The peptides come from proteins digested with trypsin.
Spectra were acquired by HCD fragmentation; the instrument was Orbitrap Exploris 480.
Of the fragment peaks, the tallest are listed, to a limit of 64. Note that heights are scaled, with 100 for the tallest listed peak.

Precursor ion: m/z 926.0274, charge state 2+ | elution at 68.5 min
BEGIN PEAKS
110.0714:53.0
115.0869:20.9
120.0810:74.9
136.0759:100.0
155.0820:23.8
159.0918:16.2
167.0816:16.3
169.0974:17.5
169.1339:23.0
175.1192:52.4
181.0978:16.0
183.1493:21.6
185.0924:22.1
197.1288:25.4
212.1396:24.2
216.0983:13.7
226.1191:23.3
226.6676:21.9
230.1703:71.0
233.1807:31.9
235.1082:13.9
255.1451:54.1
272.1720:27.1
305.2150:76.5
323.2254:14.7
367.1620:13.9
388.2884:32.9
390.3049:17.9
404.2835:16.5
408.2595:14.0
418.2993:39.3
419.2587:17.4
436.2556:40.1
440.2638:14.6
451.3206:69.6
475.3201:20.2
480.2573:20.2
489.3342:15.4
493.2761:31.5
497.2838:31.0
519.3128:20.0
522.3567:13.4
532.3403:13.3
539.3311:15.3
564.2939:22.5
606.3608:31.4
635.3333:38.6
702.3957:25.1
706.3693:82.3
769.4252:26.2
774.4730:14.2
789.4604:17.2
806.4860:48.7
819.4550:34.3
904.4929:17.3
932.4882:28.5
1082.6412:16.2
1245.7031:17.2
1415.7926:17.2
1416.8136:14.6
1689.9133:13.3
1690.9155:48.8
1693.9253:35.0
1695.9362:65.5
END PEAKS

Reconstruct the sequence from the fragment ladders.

The precursor at m/z 926.0274, charge 2+, has a neutral mass of 1850.040 Da.

Reading the y ions from the C-terminus, with water plus a proton (19.018) as the start:
y1 175.1192: +156.1014 = R
y2 272.1720: +97.0528 = P
y4 440.2638: +168.0918 = possibly A + P (order not shown)
y5 497.2838: +57.0200 = G
y? 806.4860: +309.2022 = a gap, left open
y? 1082.6412: +276.1552 = possibly L/I + Y (order not shown)
y? 1245.7031: +163.0619 = Y
Remainder from the last y ion to MH+: 605.34 = a gap, left open

b series, read from the N-terminus, starting from a proton (1.007):
b1 436.2556: +435.2483 = M with the terminal +304.21
b2 493.2761: +57.0205 = G
b3 606.3608: +113.0847 = L/I
b4 769.4252: +163.0644 = Y
b5 932.4882: +163.0630 = Y

b 932.4882 plus y 806.4860 differs from the neutral mass plus two protons by 113.08 = L/I

Partial sequence: (tmtpro)-MGLYYL[309.2022 Da]G[168.0918 Da]PR. Any L could be I.

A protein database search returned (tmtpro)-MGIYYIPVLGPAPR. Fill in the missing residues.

PVL accounts for the 309.2022 gap (calc. 309.205).
PA accounts for the 168.0918 gap (calc. 168.090).
The peptide's calculated mass is 1850.045 Da.

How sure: very high, 99%
Peaks accounted for: 136.0759 imm(Y), 175.1192 y1, 226.1191 internal GPA, 255.1451 y2-NH3, 272.1720 y2, 305.2150 whole tag, 408.2595 a1, 436.2556 b1, 440.2638 y4, 480.2573 y5-NH3, 493.2761 b2, 497.2838 y5, 606.3608 b3, 769.4252 b4, 789.4604 y8-NH3, 806.4860 y8, 904.4929 a5, 932.4882 b5, 1082.6412 y10, 1245.7031 y11